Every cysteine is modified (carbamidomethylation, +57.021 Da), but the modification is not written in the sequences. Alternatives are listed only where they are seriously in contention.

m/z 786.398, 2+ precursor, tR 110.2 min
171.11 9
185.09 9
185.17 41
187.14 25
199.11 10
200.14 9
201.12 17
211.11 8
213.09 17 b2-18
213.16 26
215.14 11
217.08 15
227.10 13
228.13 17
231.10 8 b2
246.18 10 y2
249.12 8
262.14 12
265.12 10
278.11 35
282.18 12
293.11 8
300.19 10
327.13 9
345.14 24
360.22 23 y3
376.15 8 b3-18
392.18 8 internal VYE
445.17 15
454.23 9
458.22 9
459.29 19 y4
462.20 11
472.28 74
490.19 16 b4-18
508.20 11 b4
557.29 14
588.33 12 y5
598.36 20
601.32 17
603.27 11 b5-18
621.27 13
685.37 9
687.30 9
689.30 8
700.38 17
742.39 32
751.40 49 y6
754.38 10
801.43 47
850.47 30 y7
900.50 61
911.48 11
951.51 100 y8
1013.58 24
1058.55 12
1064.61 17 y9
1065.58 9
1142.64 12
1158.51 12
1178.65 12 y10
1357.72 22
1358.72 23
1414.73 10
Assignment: ETYNITVYEVNVK
Match confidence: confident
Calculated monoisotopic mass: 1570.7879 Da
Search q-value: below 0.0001
From protein: Adhesion B (yfeA, O66870)
Residues the ladder does not order: E1-T2, V12-K13

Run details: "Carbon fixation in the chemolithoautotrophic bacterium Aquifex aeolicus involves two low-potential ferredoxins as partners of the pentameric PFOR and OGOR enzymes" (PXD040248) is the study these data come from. Taxon: Aquifex aeolicus. The sample was digested using trypsin. The fragmentation method was HCD, and the measurements were made on Q Exactive.